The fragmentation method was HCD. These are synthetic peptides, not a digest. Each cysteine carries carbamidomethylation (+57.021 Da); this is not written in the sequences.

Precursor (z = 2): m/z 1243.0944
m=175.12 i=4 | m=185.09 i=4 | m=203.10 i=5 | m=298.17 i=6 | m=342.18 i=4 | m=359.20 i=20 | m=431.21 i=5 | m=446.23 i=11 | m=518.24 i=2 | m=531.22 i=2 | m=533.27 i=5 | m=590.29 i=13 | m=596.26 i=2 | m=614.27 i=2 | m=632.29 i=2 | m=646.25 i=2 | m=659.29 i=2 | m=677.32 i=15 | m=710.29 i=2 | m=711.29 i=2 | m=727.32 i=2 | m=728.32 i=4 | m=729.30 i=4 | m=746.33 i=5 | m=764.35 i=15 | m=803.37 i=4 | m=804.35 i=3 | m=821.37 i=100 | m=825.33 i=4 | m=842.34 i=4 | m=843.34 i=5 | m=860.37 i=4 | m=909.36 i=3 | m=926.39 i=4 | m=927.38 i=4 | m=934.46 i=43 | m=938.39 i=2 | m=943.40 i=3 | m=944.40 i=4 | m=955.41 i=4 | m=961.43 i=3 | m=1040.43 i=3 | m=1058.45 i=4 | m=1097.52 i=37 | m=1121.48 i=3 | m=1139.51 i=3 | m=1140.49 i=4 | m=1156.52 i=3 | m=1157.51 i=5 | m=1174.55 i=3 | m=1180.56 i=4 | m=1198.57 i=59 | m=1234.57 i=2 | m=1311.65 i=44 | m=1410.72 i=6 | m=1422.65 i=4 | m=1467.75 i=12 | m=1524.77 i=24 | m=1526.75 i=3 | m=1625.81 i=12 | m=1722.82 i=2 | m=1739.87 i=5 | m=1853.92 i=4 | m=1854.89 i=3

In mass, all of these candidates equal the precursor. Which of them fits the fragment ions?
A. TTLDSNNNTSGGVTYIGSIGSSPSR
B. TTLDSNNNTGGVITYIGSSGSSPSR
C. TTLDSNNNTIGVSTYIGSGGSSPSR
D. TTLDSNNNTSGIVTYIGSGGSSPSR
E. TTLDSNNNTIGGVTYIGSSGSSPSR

Final answer: B, TTLDSNNNTGGVITYIGSSGSSPSR. Matches among the b and y ions: 16 for A, 26 for B, 16 for C, 16 for D and 22 for E.

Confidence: very high, 99%
Identified fragments: 821.37 y9, 1198.57 y12, 1311.65 y13, 934.46 y10, 1097.52 y11, 1524.77 y16, 359.20 y3, 764.35 y8, 677.32 y7, 590.29 y6, 1625.81 y17, 1467.75 y15, 446.23 y4, 1410.72 y14, 298.17 b3-H2O, 1739.87 y18, 203.10 b2, 746.33 b7, 1157.51 b12-NH3, 843.34 b8-NH3, 431.21 b4, 533.27 y5, 860.37 b8, 729.30 b7-NH3, 175.12 y1, 342.18 y3-NH3, 944.40 b9-NH3, 803.37 y9-H2O, 1058.45 b11-NH3, 1180.56 y12-H2O, 1853.92 y19, 728.32 b7-H2O, 185.09 b2-H2O, 961.43 b9, 1156.52 b12-H2O, 804.35 y9-NH3, 1174.55 b12, 943.40 b9-H2O, 614.27 b6-H2O, 632.29 b6, 1722.82 y18-NH3, 1234.57 precursor-NH3(2+), 518.24 b5